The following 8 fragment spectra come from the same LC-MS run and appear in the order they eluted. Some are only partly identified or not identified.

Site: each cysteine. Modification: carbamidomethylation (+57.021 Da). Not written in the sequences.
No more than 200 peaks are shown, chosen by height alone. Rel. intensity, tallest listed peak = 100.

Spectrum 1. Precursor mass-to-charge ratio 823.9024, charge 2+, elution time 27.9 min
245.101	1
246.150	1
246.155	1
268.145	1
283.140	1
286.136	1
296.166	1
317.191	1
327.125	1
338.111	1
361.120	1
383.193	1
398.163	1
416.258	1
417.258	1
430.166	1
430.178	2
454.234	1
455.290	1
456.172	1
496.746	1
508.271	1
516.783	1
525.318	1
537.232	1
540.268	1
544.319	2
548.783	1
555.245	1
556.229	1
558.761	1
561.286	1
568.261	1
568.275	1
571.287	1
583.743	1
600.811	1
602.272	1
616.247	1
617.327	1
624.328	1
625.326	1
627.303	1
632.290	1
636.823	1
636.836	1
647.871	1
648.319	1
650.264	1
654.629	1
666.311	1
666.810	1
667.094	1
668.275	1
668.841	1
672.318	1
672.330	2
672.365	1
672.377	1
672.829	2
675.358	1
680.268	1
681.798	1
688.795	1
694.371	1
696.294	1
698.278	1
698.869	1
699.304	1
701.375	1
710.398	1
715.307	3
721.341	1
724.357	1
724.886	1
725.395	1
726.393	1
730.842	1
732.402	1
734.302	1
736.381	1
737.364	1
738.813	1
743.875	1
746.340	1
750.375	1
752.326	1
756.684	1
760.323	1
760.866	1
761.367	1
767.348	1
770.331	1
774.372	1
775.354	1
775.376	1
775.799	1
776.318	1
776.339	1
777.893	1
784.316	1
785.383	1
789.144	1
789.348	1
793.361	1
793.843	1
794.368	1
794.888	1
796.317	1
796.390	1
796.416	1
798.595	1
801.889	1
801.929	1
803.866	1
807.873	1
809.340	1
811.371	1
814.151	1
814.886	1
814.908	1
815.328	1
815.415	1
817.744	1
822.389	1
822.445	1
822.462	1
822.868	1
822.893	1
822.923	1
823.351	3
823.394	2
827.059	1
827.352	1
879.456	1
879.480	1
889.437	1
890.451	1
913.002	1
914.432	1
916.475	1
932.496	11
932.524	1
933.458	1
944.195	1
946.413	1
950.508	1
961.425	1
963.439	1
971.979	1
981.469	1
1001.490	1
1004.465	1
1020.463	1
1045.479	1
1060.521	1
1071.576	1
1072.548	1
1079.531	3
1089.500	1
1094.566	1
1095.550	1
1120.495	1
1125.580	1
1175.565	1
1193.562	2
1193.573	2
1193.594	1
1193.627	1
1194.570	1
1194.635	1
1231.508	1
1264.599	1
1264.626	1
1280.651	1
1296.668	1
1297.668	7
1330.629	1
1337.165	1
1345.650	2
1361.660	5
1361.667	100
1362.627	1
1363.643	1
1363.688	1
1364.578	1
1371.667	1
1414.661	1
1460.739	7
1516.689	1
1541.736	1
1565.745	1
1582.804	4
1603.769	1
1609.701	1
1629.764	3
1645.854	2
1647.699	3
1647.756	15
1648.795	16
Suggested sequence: DAVPANM[Oxidation]PYQQVAAR
Posterior probability: 0.99
Calculated mass: 1645.7882 Da
Precursor mass error: +1.2 ppm
Bonds covered: 11 of 14
Ions assigned:
246.155,y2
286.136,b3
317.191,y3
383.193,b4
416.258,y4
454.234,b5
508.271,y9-64^2
540.268,y9^2
544.319,y5
568.275,b6
672.377,y6
698.278,b7-17
715.307,b7
814.886,parent-18^2
932.496,y8
1079.531,y9
1193.573,y10
1194.570,y10 13C
1264.599,y11
1297.668,y12-64
1330.629,b12
1361.660,y12
1460.739,y13

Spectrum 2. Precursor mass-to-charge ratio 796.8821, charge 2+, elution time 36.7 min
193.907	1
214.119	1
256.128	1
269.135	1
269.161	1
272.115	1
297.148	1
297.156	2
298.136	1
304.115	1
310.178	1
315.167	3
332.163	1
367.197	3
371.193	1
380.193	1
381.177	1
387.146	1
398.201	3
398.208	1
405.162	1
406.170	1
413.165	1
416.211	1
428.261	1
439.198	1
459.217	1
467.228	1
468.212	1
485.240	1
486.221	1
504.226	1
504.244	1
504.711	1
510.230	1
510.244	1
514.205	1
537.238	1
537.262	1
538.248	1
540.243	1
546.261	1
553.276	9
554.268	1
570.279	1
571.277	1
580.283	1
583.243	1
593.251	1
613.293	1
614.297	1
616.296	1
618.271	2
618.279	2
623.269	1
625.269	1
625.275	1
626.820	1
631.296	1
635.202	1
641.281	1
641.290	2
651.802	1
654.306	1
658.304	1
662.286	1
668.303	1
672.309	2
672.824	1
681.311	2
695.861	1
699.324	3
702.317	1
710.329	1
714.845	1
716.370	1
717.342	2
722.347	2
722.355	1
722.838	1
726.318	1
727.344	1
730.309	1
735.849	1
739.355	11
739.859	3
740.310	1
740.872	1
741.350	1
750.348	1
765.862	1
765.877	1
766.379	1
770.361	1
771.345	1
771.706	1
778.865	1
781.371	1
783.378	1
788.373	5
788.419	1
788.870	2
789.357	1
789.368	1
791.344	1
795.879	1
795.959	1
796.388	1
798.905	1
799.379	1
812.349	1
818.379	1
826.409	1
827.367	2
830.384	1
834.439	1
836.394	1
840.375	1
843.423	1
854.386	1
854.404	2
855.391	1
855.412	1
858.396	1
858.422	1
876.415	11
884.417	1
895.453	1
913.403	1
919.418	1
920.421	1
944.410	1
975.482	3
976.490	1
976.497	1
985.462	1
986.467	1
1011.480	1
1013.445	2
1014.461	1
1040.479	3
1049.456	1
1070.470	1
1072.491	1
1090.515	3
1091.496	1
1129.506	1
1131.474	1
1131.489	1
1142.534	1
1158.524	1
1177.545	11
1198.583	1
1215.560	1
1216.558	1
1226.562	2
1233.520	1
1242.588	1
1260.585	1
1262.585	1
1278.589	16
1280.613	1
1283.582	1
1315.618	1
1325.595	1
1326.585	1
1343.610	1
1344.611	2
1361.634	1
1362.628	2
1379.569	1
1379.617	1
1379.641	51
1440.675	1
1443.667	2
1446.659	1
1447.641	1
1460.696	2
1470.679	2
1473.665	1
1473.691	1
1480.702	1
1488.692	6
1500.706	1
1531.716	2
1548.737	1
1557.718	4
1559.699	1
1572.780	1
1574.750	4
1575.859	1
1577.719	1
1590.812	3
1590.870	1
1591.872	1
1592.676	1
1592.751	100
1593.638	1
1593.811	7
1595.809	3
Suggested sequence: NVTTSDVHWWGYK
Posterior probability: 0.99
Calculated mass: 1591.7419 Da
Precursor mass error: +4.8 ppm
Bonds covered: 11 of 12
Ions assigned:
214.119,b2
297.156,b3-18
298.136,b3-17
304.115,internal TSD
310.178,y2
315.167,b3
367.197,y3
398.201,b4-18
405.162,internal TTSD
416.211,b4
485.240,b5-18
486.221,b5-17
553.276,y4
593.251,internal WWGY
618.271,b6
681.311,y11-18^2
699.324,b7-18
717.342,b7
739.355,y5
788.373,parent-17^2
788.870,parent-17^2 13C
789.368,parent-17^2 13C2
826.409,a8
836.394,b8-18
854.404,b8
855.412,b8 13C
876.415,y6
975.482,y7
976.490,y7 13C
1040.479,b9
1072.491,y8-18
1090.515,y8
1177.545,y9
1226.562,b10
1260.585,y10-18
1278.589,y10
1283.582,b11
1361.634,y11-18
1362.628,y11-17
1379.641,y11
1446.659,b12
1460.696,y12-18
1592.751,parent

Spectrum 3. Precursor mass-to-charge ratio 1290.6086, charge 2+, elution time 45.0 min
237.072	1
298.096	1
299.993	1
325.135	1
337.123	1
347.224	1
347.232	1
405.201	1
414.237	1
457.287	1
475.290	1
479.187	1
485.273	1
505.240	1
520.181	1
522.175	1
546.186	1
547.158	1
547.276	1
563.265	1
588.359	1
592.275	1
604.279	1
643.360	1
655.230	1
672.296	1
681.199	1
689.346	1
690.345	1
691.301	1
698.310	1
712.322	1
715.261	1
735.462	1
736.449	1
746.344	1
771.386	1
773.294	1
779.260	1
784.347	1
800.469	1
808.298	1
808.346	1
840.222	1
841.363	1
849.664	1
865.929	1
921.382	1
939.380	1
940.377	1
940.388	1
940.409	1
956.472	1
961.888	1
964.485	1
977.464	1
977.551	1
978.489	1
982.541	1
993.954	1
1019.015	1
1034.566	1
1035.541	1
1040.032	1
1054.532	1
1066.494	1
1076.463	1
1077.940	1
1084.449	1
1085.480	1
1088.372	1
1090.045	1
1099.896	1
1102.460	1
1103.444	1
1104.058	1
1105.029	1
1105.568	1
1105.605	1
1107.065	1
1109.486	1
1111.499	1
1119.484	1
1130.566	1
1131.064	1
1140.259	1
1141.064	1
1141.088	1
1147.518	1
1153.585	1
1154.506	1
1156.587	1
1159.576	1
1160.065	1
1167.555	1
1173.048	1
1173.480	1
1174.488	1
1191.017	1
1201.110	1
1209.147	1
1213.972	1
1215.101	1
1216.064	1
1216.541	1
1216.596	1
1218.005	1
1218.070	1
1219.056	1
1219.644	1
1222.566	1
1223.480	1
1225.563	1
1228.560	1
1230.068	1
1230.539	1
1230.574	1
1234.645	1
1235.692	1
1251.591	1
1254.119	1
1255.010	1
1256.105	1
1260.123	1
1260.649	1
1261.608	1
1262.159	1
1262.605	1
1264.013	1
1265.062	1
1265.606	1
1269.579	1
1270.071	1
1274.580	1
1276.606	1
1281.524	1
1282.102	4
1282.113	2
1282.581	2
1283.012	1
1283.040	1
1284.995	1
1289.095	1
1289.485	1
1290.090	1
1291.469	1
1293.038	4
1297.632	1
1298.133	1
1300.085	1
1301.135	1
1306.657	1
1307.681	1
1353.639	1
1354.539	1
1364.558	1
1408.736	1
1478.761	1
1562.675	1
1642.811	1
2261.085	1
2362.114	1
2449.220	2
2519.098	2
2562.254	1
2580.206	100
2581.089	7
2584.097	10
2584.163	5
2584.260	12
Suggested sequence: MSTGYDGNIYATSNAGNQFLQISK
Posterior probability: 0.60
Ions assigned:
347.232,y3
475.290,y4
655.230,b6
808.298,b8-18
921.382,b9-18
939.380,b9
940.377,b9 13C
977.551,y8
1034.566,y9
1084.449,b10-18
1102.460,b10
1105.605,y10
1173.048,y22-17^2
1173.480,b11
1174.488,b11 13C
1216.064,y23-18^2
1216.596,y23-17^2
1219.644,y11
1282.102,parent-17^2
1306.657,y12
1478.761,y14
2261.085,y21
2362.114,y22
2580.206,parent

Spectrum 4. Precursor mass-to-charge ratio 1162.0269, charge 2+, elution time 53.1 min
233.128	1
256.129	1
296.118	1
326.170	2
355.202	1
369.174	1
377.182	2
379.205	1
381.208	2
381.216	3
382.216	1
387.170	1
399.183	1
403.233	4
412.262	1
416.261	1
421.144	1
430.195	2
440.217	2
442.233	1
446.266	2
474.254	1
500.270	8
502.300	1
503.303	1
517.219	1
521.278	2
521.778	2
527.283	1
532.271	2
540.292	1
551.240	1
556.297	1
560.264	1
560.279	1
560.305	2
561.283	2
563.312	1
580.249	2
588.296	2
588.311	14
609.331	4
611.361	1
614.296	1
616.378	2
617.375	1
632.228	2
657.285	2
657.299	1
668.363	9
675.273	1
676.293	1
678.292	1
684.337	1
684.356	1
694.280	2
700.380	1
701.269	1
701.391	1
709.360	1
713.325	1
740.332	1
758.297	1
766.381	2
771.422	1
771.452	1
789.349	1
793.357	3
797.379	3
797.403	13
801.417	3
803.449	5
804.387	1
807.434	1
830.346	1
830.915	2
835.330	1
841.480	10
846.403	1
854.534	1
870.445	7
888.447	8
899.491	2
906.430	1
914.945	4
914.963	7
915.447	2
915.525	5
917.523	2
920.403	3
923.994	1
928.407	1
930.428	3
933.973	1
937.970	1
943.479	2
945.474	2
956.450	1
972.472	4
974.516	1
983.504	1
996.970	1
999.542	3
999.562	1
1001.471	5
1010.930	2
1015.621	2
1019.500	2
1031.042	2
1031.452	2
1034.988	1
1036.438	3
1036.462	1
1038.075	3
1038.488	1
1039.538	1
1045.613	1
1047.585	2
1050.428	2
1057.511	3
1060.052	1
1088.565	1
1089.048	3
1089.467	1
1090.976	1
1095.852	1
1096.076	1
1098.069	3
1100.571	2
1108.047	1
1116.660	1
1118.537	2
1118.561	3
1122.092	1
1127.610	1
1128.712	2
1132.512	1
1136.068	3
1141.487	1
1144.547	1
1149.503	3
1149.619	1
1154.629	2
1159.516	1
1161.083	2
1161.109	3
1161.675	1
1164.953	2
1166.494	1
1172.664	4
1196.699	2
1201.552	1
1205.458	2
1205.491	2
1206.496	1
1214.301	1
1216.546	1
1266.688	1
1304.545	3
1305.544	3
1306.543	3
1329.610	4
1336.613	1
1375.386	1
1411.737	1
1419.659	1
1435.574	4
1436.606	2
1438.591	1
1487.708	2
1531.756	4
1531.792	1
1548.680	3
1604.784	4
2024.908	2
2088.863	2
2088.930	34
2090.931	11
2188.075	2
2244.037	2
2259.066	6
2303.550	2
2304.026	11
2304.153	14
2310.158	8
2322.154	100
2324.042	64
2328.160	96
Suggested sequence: SFPEVNTLMVCDM[Oxidation]SSDIFSK
Posterior probability: 0.90
Calculated mass: 2322.0218 Da
Precursor mass error: +7.5 ppm
Bonds covered: 9 of 19
Protein: Phosphoserine aminotransferase (serC, A0A3M7LCU4)
Ions assigned:
381.216,y3
382.216,y3 13C
560.279,b5
609.331,y5
657.285,b6-17
870.445,b8-18
888.447,b8
930.428,y8
1001.471,b9-18
1019.500,b9
1036.438,y18-17^2
1100.571,b10-18
1118.561,b10
1141.487,y10-64
1205.491,y10
1206.496,y10 13C
1304.545,y11
1305.544,y11 13C
1306.543,y11 13C2
1435.574,y12
1548.680,y13
2088.930,y18

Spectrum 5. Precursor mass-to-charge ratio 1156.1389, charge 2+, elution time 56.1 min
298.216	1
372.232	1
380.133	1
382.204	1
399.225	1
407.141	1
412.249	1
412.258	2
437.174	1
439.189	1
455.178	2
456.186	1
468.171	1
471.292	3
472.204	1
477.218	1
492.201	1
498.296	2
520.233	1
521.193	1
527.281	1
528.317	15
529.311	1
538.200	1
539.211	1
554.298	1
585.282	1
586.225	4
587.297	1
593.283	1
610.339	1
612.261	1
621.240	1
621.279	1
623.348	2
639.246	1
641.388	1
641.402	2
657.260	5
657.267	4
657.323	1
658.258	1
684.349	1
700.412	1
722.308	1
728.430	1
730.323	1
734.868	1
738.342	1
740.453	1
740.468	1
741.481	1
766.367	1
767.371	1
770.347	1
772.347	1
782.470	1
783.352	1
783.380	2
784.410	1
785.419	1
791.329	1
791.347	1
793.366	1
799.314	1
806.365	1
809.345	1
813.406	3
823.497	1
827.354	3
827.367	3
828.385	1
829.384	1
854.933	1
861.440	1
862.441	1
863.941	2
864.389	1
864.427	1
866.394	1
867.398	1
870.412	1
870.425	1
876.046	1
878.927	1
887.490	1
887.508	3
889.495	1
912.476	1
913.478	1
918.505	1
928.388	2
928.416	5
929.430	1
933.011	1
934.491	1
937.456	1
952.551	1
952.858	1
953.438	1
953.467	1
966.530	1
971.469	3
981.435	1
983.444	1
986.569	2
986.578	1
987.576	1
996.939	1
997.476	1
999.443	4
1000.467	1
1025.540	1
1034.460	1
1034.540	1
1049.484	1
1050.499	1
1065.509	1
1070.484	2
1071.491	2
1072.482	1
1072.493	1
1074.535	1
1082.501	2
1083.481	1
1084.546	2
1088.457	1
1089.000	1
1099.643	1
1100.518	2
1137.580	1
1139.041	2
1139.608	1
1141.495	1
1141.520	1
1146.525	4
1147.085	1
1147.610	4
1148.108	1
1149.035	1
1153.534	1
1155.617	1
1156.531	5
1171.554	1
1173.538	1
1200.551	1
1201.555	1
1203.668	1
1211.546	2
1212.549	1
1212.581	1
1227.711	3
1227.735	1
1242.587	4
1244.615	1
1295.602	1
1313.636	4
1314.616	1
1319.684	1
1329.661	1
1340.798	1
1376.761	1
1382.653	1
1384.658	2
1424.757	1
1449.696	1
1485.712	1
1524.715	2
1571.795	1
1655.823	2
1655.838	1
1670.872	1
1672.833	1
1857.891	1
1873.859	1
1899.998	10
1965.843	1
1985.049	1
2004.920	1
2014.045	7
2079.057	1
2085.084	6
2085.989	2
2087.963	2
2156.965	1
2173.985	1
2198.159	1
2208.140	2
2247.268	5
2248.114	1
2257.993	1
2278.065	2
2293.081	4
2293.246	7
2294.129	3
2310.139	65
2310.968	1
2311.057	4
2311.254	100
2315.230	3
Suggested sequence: IIANPNCSTIQLVM[Oxidation]VLGPLNK
Posterior probability: 0.99
Calculated mass: 2310.2440 Da
Precursor mass error: +8.3 ppm
Bonds covered: 16 of 20
Protein: Aspartate-semialdehyde dehydrogenase (asd, A0A3M7TC53)
Ions assigned:
298.216,b3
412.258,b4
471.292,y4
528.317,y5
623.348,b6
641.402,y6
740.468,y7
783.380,b7
870.412,b8
887.508,y8
953.438,b9-18
971.469,b9
986.569,y9
987.576,y9 13C
1034.540,y19-17^2
1084.546,b10
1099.643,y10
1147.610,parent-17^2
1148.108,parent-17^2 13C
1227.711,y11
1340.798,y12
1424.757,b13
1571.795,b14
1670.872,b15
1899.998,y17
2014.045,y18
2085.084,y19
2198.159,y20
2311.254,parent

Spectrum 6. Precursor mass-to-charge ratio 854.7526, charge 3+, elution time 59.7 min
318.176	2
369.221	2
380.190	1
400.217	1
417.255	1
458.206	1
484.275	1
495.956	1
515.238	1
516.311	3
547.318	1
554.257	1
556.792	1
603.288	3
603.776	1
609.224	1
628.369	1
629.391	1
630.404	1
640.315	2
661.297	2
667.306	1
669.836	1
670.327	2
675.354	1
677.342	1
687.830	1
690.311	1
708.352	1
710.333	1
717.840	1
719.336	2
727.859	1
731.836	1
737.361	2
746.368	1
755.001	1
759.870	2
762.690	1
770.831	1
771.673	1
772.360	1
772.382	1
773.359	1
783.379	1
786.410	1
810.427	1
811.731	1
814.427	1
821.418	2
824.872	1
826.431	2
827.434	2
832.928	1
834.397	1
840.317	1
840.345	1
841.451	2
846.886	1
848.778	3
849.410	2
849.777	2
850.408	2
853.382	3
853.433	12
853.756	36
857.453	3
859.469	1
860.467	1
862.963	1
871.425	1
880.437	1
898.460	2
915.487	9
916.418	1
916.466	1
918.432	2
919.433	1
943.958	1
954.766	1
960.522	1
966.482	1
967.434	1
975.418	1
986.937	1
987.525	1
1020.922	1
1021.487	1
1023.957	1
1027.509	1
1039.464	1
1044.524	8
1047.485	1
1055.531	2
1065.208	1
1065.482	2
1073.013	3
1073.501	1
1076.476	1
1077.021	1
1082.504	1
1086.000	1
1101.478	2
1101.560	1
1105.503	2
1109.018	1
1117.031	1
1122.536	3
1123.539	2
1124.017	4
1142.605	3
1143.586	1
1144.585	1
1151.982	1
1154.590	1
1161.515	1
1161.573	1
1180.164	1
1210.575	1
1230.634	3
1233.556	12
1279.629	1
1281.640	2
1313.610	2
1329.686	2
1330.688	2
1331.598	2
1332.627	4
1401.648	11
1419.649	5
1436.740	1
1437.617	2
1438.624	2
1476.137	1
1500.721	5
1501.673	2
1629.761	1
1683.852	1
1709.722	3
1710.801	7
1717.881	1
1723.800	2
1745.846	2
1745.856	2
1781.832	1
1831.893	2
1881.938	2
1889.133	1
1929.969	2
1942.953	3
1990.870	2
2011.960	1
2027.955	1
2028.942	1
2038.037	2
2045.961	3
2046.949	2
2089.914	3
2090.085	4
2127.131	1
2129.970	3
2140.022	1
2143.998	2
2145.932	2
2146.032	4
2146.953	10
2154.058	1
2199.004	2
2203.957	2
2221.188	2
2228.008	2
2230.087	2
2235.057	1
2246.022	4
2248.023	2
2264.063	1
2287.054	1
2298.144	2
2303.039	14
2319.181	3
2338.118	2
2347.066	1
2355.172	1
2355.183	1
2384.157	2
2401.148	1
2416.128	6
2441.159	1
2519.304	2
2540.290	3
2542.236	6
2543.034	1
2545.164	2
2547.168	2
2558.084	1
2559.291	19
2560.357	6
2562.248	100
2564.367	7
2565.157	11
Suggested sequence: YDSVHGIFQGEVSVEGNDLVVNGK
Posterior probability: 0.90
Calculated mass: 2561.2398 Da
Precursor mass error: -1.5 ppm
Bonds covered: 13 of 23
Protein: Glyceraldehyde-3-phosphate dehydrogenase (gap, A0A3M7L5I1)
Ions assigned:
318.176,y3
400.217,y4-17
515.238,b9-18^2
516.311,y5
629.391,y6
710.333,b13^2
759.870,b14^2
772.360,b7
841.451,y8-17
898.460,y9-17
915.487,y9
967.434,b18^2
1023.957,b19^2
1027.509,y10-17
1044.524,y10
1047.485,b9
1073.501,b20^2
1142.605,y22^2
1143.586,y11
1144.585,y11 13C
1230.634,y12
1233.556,b11
1329.686,y13
1330.688,y13 13C
1332.627,b12
1401.648,b13-18
1419.649,b13
1500.721,b14-18
1501.673,b14-17
1629.761,b15-18
1942.953,y19-18
2146.032,b20
2228.008,b21-17
2416.128,b23
2562.248,parent

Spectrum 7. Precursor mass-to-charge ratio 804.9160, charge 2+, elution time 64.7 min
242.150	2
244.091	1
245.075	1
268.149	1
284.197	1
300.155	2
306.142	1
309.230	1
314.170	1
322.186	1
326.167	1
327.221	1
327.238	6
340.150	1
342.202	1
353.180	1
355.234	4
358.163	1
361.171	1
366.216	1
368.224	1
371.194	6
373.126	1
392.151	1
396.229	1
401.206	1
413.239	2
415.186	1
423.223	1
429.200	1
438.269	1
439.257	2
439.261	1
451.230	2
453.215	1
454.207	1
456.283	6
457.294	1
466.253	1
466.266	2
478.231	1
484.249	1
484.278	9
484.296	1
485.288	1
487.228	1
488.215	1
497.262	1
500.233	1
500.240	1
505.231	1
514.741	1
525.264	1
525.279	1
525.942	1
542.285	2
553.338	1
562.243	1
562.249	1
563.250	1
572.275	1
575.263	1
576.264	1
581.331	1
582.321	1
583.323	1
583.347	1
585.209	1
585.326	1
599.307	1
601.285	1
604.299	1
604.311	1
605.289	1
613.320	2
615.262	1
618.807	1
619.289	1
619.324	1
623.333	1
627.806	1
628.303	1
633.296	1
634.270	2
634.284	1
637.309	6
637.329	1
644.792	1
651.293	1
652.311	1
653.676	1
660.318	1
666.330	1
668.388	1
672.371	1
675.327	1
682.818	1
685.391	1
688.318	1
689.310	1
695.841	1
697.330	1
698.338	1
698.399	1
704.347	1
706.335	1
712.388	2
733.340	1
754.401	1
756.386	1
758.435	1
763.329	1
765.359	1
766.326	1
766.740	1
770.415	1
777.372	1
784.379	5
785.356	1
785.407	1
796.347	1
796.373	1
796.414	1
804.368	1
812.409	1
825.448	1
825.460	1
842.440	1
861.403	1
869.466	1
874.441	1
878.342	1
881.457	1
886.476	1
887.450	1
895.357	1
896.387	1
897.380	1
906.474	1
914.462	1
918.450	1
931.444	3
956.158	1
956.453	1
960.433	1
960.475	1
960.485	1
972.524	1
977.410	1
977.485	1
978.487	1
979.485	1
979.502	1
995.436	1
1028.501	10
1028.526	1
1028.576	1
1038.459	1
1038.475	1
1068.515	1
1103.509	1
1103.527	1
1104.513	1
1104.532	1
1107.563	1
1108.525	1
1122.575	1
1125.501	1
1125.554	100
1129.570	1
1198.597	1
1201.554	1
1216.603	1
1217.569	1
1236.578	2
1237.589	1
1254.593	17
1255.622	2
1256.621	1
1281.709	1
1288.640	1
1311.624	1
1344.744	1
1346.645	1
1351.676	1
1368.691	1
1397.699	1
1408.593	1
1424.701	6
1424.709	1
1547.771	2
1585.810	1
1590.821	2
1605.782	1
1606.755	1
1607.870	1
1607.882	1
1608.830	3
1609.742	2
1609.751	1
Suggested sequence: ALGIEPPFFWERF
Posterior probability: 0.99
Calculated mass: 1607.8136 Da
Precursor mass error: +2.4 ppm
Bonds covered: 10 of 12
Ions assigned:
242.150,b3
284.197,internal LGI
300.155,internal GIE
322.186,y2
327.238,a4
355.234,b4
413.239,internal LGIE
451.230,y3
456.283,a5
466.266,b5-18
484.278,b5
553.338,a6
581.331,b6
627.806,y9^2
628.303,y9^2 13C
637.309,y4
675.327,internal PPFFW
704.347,y11-17^2
784.379,y5
804.368,internal PPFFWE
825.460,b8
931.444,y6
972.524,b9
1028.501,y7
1108.525,y8-17
1125.554,y8
1236.578,y9-18
1237.589,y9-18 13C
1254.593,y9
1424.701,y11
1608.830,parent

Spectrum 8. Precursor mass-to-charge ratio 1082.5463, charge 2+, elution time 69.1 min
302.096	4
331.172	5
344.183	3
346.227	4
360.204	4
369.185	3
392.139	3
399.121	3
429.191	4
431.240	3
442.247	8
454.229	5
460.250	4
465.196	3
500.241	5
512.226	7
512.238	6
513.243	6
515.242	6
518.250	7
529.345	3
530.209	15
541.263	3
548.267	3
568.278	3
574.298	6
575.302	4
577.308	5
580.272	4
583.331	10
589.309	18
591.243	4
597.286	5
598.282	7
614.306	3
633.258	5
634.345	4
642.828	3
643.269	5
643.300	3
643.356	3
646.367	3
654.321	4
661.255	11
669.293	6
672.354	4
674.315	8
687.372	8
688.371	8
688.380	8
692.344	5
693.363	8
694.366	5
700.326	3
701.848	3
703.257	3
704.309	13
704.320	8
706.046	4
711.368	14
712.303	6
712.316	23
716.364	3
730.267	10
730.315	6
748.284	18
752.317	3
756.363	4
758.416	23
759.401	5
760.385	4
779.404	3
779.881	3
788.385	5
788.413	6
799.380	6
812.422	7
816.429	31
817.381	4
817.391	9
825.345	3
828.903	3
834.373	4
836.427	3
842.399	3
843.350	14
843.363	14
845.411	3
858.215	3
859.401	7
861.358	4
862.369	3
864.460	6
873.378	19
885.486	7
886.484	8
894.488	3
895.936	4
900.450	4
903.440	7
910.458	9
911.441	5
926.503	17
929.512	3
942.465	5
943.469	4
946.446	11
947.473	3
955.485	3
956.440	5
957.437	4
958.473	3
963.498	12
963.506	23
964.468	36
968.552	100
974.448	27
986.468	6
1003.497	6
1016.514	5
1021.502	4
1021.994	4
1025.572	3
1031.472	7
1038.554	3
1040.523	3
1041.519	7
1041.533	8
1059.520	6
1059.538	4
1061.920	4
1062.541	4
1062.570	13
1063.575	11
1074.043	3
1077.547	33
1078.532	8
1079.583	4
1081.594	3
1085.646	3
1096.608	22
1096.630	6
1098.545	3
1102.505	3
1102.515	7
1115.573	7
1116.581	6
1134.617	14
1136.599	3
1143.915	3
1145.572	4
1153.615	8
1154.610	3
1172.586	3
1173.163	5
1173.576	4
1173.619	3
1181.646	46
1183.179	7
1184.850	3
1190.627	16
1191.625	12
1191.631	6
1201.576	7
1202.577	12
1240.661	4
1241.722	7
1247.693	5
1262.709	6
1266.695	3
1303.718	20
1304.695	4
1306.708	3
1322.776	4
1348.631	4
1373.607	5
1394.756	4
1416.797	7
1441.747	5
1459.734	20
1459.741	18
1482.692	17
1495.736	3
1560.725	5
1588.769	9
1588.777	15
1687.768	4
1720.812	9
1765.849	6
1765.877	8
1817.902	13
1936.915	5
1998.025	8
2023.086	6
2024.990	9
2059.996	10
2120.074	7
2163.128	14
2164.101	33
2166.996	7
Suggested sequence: DADLDMSIIGAVFGAVGTAGQR
Posterior probability: 0.90
Calculated mass: 2163.0630 Da
Precursor mass error: +6.9 ppm
Bonds covered: 14 of 21
Ions assigned:
302.096,b3
360.204,y3
431.240,y4
530.209,b5
589.309,y6
633.258,a6
643.356,y14-18^2
661.255,b6
730.267,b7-18
748.284,b7
759.401,y8
816.429,y9
843.350,b8-18
861.358,b8
862.369,b8 13C
956.440,b9-18
957.437,b9-18 13C
963.498,y10
974.448,b9
1016.514,y21-17^2
1031.472,b10
1062.570,y11
1063.575,y11 13C
1102.515,b11
1173.576,a12
1173.619,y13-17
1190.627,y13
1191.625,y13 13C
1191.631,y13 13C
1201.576,b12
1303.718,y14
1348.631,b13
1416.797,y15

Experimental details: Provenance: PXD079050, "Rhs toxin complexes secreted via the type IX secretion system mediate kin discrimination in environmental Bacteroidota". Taxon: Chryseobacterium nematophagum. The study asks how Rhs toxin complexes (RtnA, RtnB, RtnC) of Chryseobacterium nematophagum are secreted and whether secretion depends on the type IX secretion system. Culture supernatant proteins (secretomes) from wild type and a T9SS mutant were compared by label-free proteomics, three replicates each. Conditions of this sample: material: culture supernatant (secreted proteins); time: overnight culture; extract: TCA precipitation. Protein cleavage by trypsin. What were the spectra measured on? timsTOF HT.